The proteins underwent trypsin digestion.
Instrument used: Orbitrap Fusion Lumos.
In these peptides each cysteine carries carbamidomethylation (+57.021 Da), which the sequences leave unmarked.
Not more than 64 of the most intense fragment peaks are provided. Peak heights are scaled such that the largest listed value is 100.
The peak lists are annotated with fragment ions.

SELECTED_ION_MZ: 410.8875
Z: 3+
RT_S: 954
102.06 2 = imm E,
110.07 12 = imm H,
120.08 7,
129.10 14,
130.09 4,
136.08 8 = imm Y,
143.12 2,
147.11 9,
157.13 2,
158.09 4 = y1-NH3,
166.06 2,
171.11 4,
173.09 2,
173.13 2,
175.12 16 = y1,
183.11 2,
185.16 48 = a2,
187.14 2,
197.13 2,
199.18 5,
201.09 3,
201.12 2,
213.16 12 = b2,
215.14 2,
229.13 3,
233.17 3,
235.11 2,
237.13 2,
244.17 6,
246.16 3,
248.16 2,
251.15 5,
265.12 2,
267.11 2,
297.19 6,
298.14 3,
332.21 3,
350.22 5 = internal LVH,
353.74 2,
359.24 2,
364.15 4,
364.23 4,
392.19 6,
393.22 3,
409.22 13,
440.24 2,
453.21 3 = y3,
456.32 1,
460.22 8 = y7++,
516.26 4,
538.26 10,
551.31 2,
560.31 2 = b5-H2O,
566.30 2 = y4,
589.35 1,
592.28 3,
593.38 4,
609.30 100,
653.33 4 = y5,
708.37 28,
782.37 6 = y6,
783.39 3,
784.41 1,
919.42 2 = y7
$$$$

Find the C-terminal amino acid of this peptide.
That is arginine (R).

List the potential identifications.
VLVHESIYDR, 0.99